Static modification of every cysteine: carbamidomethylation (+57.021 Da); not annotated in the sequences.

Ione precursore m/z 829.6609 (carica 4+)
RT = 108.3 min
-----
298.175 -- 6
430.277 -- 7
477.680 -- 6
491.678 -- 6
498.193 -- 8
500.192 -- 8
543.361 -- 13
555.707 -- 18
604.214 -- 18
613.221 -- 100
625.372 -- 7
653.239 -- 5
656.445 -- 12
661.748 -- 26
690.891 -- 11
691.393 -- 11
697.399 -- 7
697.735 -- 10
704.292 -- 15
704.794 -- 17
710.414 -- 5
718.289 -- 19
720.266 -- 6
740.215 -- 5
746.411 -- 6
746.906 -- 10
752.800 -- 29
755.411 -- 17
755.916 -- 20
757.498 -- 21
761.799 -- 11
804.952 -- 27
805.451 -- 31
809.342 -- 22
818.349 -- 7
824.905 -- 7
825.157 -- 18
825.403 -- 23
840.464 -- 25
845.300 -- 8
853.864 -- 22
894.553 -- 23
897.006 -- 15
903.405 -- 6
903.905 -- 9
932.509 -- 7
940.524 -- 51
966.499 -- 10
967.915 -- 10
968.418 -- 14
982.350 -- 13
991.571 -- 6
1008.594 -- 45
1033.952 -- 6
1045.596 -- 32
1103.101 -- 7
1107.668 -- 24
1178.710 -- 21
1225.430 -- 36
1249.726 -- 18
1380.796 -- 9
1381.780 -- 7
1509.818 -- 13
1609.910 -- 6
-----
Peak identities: int(PIS) = 298.175; y_4 = 430.277; b_9++ = 491.678; y_5 = 543.361; b_10++ = 555.707; b_11-H2O++ = 604.214; b_11++ = 613.221; y_12++ = 625.372; b_12-NH3++ = 653.239; y_6 = 656.445; b_12++ = 661.748; y_13++ = 690.891; y_13++ M+1 = 691.393; y_20+++ = 697.399; y_20+++ M+1 = 697.735; b_13++ = 718.289; y_14-H2O++ = 746.411; y_14-NH3++ = 746.906; b_14-H2O++ = 752.800; y_14++ = 755.411; y_14++ M+1 = 755.916; y_7 = 757.498; b_14++ = 761.799; y_15++ = 804.952; y_15++ M+1 = 805.451; b_15-H2O++ = 809.342; b_15++ = 818.349; precursor-H2O++++ = 824.905; precursor-NH3++++ = 825.157; precursor-NH3++++ M+1 = 825.403; y_16++ = 840.464; b_8 = 845.300; b_16++ = 853.864; y_8 = 894.553; y_17++ = 897.006; b_17++ = 903.405; b_17++ M+1 = 903.905; y_18++ = 940.524; b_18++ = 967.915; b_18++ M+1 = 968.418; b_9 = 982.350; y_9-NH3 = 991.571; y_9 = 1008.594; y_20++ = 1045.596; y_21++ = 1103.101; y_10 = 1107.668; y_11 = 1178.710; b_11 = 1225.430; y_12 = 1249.726; y_13 = 1380.796; y_14 = 1509.818
Candidates, best first:
1. DDSTSHSDHQDPISLAVEMAAVNHTILALAR isolated at M+1 (confidence 90%)
Elemental formula: C139H224N42O50S
Theoretical neutral mass: 3313.5997 Da
Intensity explained: 90%
Protein match: Homeobox-containing protein 1 (HMBOX1, Q6NT76)
Observed mass: 3314.614 Da (M+1 peak)
Residues whose order the peaks leave open: D1-D8, A28-R31

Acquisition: The sample analysed here came from Homo sapiens. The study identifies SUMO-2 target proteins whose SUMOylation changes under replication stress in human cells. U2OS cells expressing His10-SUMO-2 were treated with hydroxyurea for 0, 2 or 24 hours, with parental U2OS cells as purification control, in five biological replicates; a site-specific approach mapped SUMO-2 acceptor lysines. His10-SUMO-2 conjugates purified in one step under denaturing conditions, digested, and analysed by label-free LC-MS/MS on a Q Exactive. Fragmentation = HCD.